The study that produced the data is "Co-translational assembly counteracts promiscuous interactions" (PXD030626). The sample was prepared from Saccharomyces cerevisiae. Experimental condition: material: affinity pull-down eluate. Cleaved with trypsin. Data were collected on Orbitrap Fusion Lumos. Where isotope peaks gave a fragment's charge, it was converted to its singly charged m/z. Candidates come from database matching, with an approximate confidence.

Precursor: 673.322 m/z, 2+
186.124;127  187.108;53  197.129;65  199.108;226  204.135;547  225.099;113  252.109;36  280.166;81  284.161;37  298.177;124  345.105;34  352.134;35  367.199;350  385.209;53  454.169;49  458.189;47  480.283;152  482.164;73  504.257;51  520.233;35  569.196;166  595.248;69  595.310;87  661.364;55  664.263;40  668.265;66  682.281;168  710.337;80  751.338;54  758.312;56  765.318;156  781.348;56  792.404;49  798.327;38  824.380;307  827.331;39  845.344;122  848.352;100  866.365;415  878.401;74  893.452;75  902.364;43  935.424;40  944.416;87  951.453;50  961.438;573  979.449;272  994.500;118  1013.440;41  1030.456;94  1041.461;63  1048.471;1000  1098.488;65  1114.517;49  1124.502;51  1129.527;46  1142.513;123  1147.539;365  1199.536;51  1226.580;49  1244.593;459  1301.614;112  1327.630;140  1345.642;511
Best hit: TPVSHNDDLYGK
Estimated probability: 99%
Runners-up: none close
Chemical formula: C58H88N16O21
Matched intensity: 79%
From protein: Large ribosomal subunit protein uL1A (RPL1A, P0CX43)
Position in protein: 136-147
Neutral mass: 1344.629 Da
Residues the ladder does not order: none
Ions assigned:
mz,ion
186.12,y2-H2O
187.11,y2-NH3
197.13,internal PV
199.11,b2
204.14,y2
225.10,internal SH
252.11,internal HN
280.17,b3-H2O
284.16,internal PVS
298.18,b3
345.11,internal NDD
367.20,y3
385.21,b4
454.17,internal SHND
458.19,internal NDDL
480.28,y4
482.16,internal HNDD
504.26,b5-H2O
595.31,y5
710.34,y6
751.34,b7
824.38,y7
848.35,b8-H2O
866.37,b8
944.42,y8-NH3
951.45,a9
961.44,y8
979.45,b9
1030.46,y9-H2O
1048.47,y9
1114.52,a10
1124.50,b10-H2O
1129.53,y10-H2O
1142.51,b10
1147.54,y10
1199.54,b11
1226.58,y11-H2O
1244.59,y11
1345.64,prec